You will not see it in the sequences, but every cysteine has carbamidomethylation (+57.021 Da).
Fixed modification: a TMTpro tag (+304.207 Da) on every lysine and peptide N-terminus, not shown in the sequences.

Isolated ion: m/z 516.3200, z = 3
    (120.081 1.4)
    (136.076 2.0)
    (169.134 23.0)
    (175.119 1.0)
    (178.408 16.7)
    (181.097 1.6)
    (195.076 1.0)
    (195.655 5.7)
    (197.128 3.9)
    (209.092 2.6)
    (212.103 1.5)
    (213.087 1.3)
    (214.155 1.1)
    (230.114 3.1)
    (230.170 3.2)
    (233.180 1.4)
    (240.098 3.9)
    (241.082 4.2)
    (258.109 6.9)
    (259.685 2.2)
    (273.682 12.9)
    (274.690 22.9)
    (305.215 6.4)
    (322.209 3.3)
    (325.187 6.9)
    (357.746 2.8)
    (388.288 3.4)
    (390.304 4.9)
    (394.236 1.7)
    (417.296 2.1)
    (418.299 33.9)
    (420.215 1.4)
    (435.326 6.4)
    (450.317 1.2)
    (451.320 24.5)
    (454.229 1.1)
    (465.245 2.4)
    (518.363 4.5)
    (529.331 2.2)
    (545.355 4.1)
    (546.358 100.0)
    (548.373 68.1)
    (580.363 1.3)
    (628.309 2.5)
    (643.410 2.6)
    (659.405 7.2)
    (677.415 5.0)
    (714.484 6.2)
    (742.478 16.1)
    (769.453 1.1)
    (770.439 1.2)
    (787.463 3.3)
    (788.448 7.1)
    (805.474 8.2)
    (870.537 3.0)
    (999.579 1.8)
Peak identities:
| m/z | ion |
|---|---|
| 169.134 | internal PV-CO |
| 197.128 | internal PV |
| 230.114 | internal QE-CO |
| 240.098 | internal QE-H2O |
| 258.109 | internal QE |
| 274.690 | y2 2+ |
| 305.215 | tag ion |
| 325.187 | internal QPV |
| 390.304 | a1 |
| 394.236 | y4-H2O 2+ |
| 418.299 | b1 |
| 451.320 | y1 |
| 454.229 | internal PVQE |
| 518.363 | a2 |
| 529.331 | b2-NH3 |
| 546.358 | b2 |
| 548.373 | y2 |
| 643.410 | b3 |
| 659.405 | y3-H2O |
| 677.415 | y3 |
| 714.484 | a4 |
| 742.478 | b4 |
| 787.463 | y4-H2O |
| 788.448 | y4-NH3 |
| 805.474 | y4 |
| 870.537 | b5 |
| 999.579 | b6 |
Interpretation: IQPVQEPK
Match confidence: 99%
PTMs: only the fixed ones; Monoisotopic mass: 1545.9376 Da; Precursor error: +0.4 ppm; Intensity explained: 80%; Neutral mass: 1545.938 Da; Cleavage: one end was not made by the enzyme; Residues whose order the peaks leave open: none

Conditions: The analysed material came from Homo sapiens. The sample: strain: HCT116; material: cell lysate; extract: soluble fraction after 48-58 °C heat gradient; multiplexed treatments: water control, O-acetyl-ADP-ribose, ADP-ribose, nicotinamide, NAD, AMP (1 mM each). Digestion protease: trypsin. The peptide ions were fragmented by HCD; the mass spectrometer was Orbitrap Fusion Lumos.